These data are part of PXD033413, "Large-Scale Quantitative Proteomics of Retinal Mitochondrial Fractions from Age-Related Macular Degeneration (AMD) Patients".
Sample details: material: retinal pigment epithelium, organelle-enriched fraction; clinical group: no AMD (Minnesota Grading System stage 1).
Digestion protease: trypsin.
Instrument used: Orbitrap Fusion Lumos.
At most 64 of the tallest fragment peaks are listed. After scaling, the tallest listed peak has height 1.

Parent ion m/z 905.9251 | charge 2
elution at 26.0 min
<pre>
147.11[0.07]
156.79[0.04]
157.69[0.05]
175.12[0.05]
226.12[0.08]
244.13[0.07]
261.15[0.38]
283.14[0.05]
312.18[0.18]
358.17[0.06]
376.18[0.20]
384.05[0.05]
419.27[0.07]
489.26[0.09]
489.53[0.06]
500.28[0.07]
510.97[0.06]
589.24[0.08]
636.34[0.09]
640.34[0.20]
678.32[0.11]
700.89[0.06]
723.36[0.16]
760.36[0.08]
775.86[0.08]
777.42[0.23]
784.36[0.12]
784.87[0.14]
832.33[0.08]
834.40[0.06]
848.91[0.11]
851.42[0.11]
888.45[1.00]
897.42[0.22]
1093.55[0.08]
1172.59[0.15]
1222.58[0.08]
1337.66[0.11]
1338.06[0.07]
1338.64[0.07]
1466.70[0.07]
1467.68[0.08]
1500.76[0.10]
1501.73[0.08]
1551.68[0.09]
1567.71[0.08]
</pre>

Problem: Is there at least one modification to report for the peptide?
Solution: No modifications to list.

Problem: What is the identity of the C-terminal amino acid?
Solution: That is lysine (K).

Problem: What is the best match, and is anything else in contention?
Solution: DKTEDENKQSFLDGGK - secure

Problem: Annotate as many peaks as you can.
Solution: y1 147.11 | y3 261.15 | y4 376.18 | y5 489.26 | y6 636.34 | y7 723.36 | y8 851.42 | y10 1093.55 | y11 1222.58 | y13 1466.70 | y14 1567.71 | y14^2 784.36 | b2 244.13 | b5 589.24 | b7 832.33 | b13^2 775.86 | y4-18 358.17 | y8-17 834.40 | b2-18 226.12 | precursor-17^2 897.42 | y14^2 isotope 784.87

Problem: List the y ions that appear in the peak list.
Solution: y1, y3, y4, y5, y6, y7, y8, y10, y11, y13 and y14.

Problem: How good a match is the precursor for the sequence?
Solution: The calculated m/z is 905.9263, so the error is -1.3 ppm.

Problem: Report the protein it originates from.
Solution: Torsin-1A-interacting protein 2 (TOR1AIP2, Q8NFQ8), residues 84 to 99.

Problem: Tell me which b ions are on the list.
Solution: b2, b5, b7 and b13.